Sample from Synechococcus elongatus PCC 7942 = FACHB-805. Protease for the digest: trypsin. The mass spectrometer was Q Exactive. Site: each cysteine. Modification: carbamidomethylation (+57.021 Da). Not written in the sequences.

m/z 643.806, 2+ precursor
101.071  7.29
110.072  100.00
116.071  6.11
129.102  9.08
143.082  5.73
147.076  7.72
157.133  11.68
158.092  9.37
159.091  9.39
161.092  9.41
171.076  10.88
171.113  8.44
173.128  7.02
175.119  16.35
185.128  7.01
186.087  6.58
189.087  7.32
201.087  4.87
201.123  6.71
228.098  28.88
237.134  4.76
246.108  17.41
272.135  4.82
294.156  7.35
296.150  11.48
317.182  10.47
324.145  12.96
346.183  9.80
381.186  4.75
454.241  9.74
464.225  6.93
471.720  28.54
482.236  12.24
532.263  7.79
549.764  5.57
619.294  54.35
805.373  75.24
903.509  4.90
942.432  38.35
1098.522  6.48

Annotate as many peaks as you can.
immonium H 110.072, y1-NH3+ 158.092, immonium W 159.091, a2+ 161.092, b2-H2O+ 171.076, y1+ 175.119, b2+ 189.087, b3-H2O+ 228.098, internal-VH 237.134, b3+ 246.108, y2-NH3+ 272.135, internal-GVH 294.156, internal-HW-CO 296.150, internal-HW 324.145, y3+ 346.183, internal-SGVH 381.186, a5+ 454.241, b5-H2O+ 464.225, y7++ 471.720, b5+ 482.236, y4+ 532.263, y9++ 549.764, y5+ 619.294, y6+ 805.373, y7+ 942.432, y9+ 1098.522

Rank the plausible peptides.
{"TSGVHWSWGNR": "99%"}

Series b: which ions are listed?
b2, b3 and b5.